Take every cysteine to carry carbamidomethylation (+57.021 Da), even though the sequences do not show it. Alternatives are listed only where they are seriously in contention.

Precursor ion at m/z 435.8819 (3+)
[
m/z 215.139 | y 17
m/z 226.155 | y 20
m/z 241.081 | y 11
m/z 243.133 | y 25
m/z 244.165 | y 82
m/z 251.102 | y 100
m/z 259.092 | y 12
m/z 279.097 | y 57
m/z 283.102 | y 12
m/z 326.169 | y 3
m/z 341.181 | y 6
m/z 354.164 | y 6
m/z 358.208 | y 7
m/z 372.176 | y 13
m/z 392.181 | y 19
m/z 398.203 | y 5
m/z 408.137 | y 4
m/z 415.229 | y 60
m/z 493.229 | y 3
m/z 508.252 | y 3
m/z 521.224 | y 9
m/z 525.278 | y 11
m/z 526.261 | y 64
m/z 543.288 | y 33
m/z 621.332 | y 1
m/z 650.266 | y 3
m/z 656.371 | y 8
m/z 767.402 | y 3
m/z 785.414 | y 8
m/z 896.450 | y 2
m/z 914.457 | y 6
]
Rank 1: DYIEELQGNPK
Confidence: confident
Chemical formula: C57H88N14O21
Monoisotopic mass: 1304.6248 Da
Mass error: -0.7 ppm
Explained intensity: 94%
Bonds covered: 8 of 10
Stretches of unproven order: D1-Y2, P10-K11
Explained peaks:
[
m/z 215.139 | y 17 | id int IE-CO
m/z 226.155 | y 20 | id y2-H2O
m/z 241.081 | y 11 | id int EE-H2O
m/z 243.133 | y 25 | id int IE
m/z 244.165 | y 82 | id y2
m/z 251.102 | y 100 | id a2
m/z 259.092 | y 12 | id int EE
m/z 279.097 | y 57 | id b2
m/z 283.102 | y 12 | id ?
m/z 326.169 | y 3 | id ?
m/z 341.181 | y 6 | id y3-NH3
m/z 354.164 | y 6 | id int IEE-H2O
m/z 358.208 | y 7 | id y3
m/z 372.176 | y 13 | id int IEE
m/z 392.181 | y 19 | id b3
m/z 398.203 | y 5 | id y4-NH3
m/z 408.137 | y 4 | id ?
m/z 415.229 | y 60 | id y4
m/z 493.229 | y 3 | id a4
m/z 508.252 | y 3 | id ?
m/z 521.224 | y 9 | id b4
m/z 525.278 | y 11 | id ?
m/z 526.261 | y 64 | id y5-NH3
m/z 543.288 | y 33 | id y5
m/z 621.332 | y 1 | id ?
m/z 650.266 | y 3 | id b5
m/z 656.371 | y 8 | id y6
m/z 767.402 | y 3 | id y7-H2O
m/z 785.414 | y 8 | id y7
m/z 896.450 | y 2 | id y8-H2O
m/z 914.457 | y 6 | id y8
]

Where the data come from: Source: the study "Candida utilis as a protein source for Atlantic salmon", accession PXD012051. Sample source (organism): Salmo salar. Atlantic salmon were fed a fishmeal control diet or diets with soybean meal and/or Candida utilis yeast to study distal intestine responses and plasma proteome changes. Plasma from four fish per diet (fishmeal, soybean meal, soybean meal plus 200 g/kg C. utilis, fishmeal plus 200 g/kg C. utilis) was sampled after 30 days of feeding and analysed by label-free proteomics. Recorded for this sample: material: blood plasma. Digested with trypsin. Run on Q Exactive.